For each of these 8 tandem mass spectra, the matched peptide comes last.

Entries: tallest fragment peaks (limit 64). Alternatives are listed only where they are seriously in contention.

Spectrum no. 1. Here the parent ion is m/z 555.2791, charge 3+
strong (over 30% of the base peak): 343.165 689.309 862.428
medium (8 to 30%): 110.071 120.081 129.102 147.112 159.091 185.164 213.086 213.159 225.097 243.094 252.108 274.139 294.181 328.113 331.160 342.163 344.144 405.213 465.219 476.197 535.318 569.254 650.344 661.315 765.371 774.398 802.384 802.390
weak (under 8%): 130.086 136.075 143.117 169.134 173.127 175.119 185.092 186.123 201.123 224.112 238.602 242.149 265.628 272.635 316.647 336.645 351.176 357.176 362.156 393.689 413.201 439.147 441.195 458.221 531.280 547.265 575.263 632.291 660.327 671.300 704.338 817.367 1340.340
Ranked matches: {"SHHNVGGLPDDLQFK": 0.99}
PTMs: none; Chemical formula: C73H110N22O23; Monoisotopic mass: 1662.8114 Da
Fragment ions:
y7: 862.428
b7: 689.309
y6: 765.371
y1-H2O: 129.102
internal PDD: 328.113
imm H: 110.071
b4: 476.197
y1: 147.112
imm F: 120.081
y2: 294.181
b3-H2O: 344.144
b2: 225.097
internal HN: 252.108
b8: 802.390
y4: 535.318
a7: 661.315
internal PDDLQ: 569.254
internal PD: 213.086
y3-NH3: 405.213
a8: 774.398
y5: 650.344
b3: 362.156
b5: 575.263
internal LPDD: 441.195
internal PD-CO: 185.092
internal HNV: 351.176
b7-H2O: 671.300
b7-NH3^2+: 336.645
y1-NH3: 130.086
b4^2+: 238.602
internal HN-CO: 224.112
b6^2+: 316.647
internal DLQ: 357.176
b6: 632.291
internal LQ: 242.149

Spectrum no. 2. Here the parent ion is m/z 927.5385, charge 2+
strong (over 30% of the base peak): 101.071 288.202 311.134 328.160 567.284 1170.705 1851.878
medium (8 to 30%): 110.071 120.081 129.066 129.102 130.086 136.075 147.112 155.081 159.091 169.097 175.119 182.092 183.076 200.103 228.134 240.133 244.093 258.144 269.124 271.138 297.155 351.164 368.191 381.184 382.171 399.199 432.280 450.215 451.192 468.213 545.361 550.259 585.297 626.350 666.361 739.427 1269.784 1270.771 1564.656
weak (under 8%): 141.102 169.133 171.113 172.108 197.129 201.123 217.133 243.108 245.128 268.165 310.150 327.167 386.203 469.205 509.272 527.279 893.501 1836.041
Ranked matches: {"QAQASVVPAASSLVITALK": 0.90}
PTMs: none; Chemical formula: C82H144N22O26; Monoisotopic mass: 1853.0622 Da
Fragment ions:
y12: 1170.705
b3-NH3: 311.134
a1: 101.071
b3: 328.160
b6-H2O: 567.284
b4-NH3: 382.171
b2: 200.103
y1-H2O: 129.102
internal PAA: 240.133
y13: 1269.784
y1: 147.112
b2-H2O: 182.092
b2-NH3: 183.076
b6: 585.297
internal PA: 169.097
b4: 399.199
b7-H2O: 666.361
y1-NH3: 130.086
internal ASV: 258.144
y5: 545.361
internal AQA: 271.138
y4: 432.280
b4-H2O: 381.184
b3-H2O: 310.150
internal SL: 201.123
internal PAAS: 327.167
internal PAASSL: 527.279
b5-NH3: 469.205
internal VPA: 268.165
a2: 172.108
internal PA-CO: 141.102
internal VP: 197.129
internal QASV: 386.203
internal VP-CO: 169.133

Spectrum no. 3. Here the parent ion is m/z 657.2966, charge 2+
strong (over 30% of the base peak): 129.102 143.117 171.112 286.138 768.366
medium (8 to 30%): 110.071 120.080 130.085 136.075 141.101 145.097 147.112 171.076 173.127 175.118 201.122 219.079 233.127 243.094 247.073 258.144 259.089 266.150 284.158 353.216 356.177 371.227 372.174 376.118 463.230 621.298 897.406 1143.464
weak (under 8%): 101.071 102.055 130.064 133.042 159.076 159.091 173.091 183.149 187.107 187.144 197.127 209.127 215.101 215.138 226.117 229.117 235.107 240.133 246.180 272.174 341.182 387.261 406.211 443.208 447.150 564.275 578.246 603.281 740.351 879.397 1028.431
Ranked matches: {"AVDMEFGTGC[Carbamidomethyl]VK": 0.99}
PTMs: carbamidomethylation on C10; Chemical formula: C55H88N14O19S2; Monoisotopic mass: 1312.5792 Da
Fragment ions:
a2: 143.117
b3: 286.138
b2: 171.112
y7: 768.366
y1-H2O: 129.102
y6: 621.298
imm F: 120.080
internal DM-CO: 219.079
y1: 147.112
y10: 1143.464
y4: 463.230
y8: 897.406
internal DM: 247.073
y1-NH3: 130.085
internal DME: 376.118
a3: 258.144
y5: 564.275
y3: 406.211
y2: 246.180
internal VD: 215.101
internal GT: 159.076
internal VD-CO: 187.107
imm C(cam): 133.042
imm E: 102.055
y8-H2O: 879.397

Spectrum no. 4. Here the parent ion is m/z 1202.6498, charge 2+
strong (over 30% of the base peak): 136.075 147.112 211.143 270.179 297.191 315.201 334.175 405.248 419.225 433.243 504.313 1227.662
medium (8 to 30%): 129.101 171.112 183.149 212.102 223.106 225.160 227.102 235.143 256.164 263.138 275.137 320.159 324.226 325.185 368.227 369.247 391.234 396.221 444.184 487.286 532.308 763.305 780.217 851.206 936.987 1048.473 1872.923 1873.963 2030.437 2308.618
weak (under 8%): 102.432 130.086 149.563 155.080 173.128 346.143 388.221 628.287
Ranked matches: {"VGIYVPGGLASYPSSVLMNALPAK": 0.90}
PTMs: none; Chemical formula: C111H178N26O31S; Monoisotopic mass: 2403.2872 Da
Fragment ions:
imm Y: 136.075
b3: 270.179
b4: 433.243
y3: 315.201
internal GIY: 334.175
y12: 1227.662
a4: 405.248
a5: 504.313
y1: 147.112
internal LP: 211.143
y3-H2O: 297.191
internal YV-CO: 235.143
internal YV: 263.138
b5: 532.308
internal PGGL: 325.185
internal PGG: 212.102
y19^2+: 936.987
internal NALP: 396.221
internal LP-CO: 183.149
a2: 129.101
internal GI: 171.112
y1-NH3: 130.086
internal PG: 155.080

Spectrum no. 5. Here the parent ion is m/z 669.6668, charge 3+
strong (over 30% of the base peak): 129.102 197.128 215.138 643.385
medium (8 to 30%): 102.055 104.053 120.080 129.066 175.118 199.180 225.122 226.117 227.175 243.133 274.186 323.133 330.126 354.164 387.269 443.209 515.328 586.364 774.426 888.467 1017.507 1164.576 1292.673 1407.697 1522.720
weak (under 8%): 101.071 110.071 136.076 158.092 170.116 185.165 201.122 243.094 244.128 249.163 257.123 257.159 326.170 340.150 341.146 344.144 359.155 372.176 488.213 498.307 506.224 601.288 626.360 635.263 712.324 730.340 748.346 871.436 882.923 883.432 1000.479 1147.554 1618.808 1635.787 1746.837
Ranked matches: {"EIELDDKFENMGAQLVR": 0.99}
PTMs: none; Chemical formula: C86H139N23O30S; Monoisotopic mass: 2005.9779 Da
Fragment ions:
a2: 215.138
y6: 643.385
b2-H2O: 225.122
y9: 1017.507
a1: 102.055
y10: 1164.576
y1: 175.118
y8: 888.467
y7: 774.426
imm F: 120.080
b2: 243.133
internal GA: 129.066
y5: 586.364
y4: 515.328
imm M: 104.053
b3-H2O: 354.164
y3: 387.269
y13: 1522.720
y11: 1292.673
y2: 274.186
y12: 1407.697
y15^2+ M+1: 883.432
y15-H2O: 1746.837
internal DK: 244.128
internal GAQ: 257.123
b3: 372.176
y9-NH3: 1000.479
y15^2+: 882.923
y8-NH3: 871.436
y2-NH3: 257.159
imm Q: 101.071
y1-NH3: 158.092
y6-NH3: 626.360
y4-NH3: 498.307
internal LDD: 344.144
internal DDKF: 506.224
internal DDK: 359.155
y10-NH3: 1147.554

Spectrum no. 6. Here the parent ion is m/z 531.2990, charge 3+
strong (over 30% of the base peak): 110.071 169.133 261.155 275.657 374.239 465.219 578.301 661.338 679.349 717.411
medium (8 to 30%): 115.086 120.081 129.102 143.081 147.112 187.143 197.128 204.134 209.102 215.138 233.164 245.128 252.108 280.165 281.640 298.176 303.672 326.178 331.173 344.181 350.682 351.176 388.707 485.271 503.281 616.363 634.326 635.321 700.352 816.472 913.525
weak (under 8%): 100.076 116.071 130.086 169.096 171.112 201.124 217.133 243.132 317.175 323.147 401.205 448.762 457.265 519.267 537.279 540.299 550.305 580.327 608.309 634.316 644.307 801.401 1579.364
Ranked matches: {"AAAHNLTPVTLELGGK": 0.99}
PTMs: none; Chemical formula: C70H118N20O22; Monoisotopic mass: 1590.8730 Da
Fragment ions:
y7: 717.411
internal PV-CO: 169.133
y3: 261.155
y4: 374.239
b7-H2O: 661.338
b6: 578.301
imm H: 110.071
b7: 679.349
b5: 465.219
internal LT-CO: 187.143
y9: 913.525
y5: 503.281
y6: 616.363
internal PV: 197.128
y1-H2O: 129.102
internal LT: 215.138
y2: 204.134
a2: 115.086
y8: 816.472
internal TLE: 344.181
b7-H2O^2+: 331.173
b4: 351.176
internal TPV: 298.176
internal HN: 252.108
b2: 143.081
internal AH: 209.102
y1: 147.112
y5-H2O: 485.271
internal TPV-H2O: 280.165
b8^2+: 388.707
a6: 550.305
y9^2+: 457.265
internal AHN: 323.147
internal LG: 171.112
internal PVTLE: 540.299
internal LE: 243.132
y1-NH3: 130.086
internal VT: 201.124

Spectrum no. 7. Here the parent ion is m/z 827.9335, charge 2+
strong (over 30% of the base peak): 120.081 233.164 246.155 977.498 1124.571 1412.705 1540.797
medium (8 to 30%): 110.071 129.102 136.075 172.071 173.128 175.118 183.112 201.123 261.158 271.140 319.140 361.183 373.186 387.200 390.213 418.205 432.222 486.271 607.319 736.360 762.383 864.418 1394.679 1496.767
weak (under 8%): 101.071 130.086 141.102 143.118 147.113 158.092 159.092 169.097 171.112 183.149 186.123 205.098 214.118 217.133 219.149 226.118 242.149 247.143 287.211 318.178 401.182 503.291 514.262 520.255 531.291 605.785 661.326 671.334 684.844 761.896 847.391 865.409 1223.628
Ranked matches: {"IFGNVFLQEFVDAR": 0.99}
PTMs: none; Chemical formula: C78H115N19O21; Monoisotopic mass: 1653.8515 Da
Fragment ions:
imm F: 120.081
y2: 246.155
y9: 1124.571
a2: 233.164
y8: 977.498
b2: 261.158
y7: 864.418
internal FGN: 319.140
y1: 175.118
y5: 607.319
y3: 361.183
internal GNV: 271.140
internal GN: 172.071
y6: 736.360
internal FGNV: 418.205
y13-H2O^2+: 762.383
b4: 432.222
internal VF-CO: 219.149
b5-NH3: 514.262
b3: 318.178
internal NV-CO: 186.123
imm Q: 101.071
internal VF: 247.143
b5: 531.291
internal NV: 214.118
y1-NH3: 158.092
internal LQ: 242.149
internal FG: 205.098
y10: 1223.628
b6-NH3: 661.326
y7-NH3: 847.391

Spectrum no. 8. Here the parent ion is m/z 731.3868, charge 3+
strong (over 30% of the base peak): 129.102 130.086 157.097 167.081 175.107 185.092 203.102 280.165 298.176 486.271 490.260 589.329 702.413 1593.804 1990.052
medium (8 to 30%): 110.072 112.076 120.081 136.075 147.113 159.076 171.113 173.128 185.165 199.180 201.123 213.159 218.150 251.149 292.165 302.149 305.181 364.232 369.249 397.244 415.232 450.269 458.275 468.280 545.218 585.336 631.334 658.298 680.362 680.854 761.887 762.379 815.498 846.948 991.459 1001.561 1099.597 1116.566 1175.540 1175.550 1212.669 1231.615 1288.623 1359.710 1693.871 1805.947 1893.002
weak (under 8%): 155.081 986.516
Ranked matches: {"TTPSIVAYKDDGEILVGQSAK": 0.99}
PTMs: none; Chemical formula: C96H158N24O34; Monoisotopic mass: 2191.1372 Da
Fragment ions:
y1-NH3: 130.086
y5: 490.260
y6: 589.329
y7: 702.413
b2-H2O: 185.092
internal VG: 157.097
a2: 175.107
y1-H2O: 129.102
b2: 203.102
internal PSI-H2O: 280.165
internal PSI: 298.176
y19: 1990.052
y15: 1593.804
y18: 1893.002
imm Y: 136.075
y8: 815.498
y3: 305.181
y1: 147.113
y16^2+: 846.948
y17: 1805.947
internal IV-CO: 185.165
y14^2+: 761.887
y12: 1231.615
y10: 1001.561
y13^2+: 680.362
internal IV: 213.159
y2-NH3: 201.123
internal PSIV: 397.244
internal PSIVA: 468.280
internal VA: 171.113
y4-H2O: 415.232
internal SA: 159.076
y13: 1359.710
y2: 218.150
internal YK: 292.165
y19-H2O^2+: 986.516

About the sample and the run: The protease here was trypsin. Run on Q Exactive. Processing: isotope clusters collapsed and converted to charge 1; other peaks left as measured.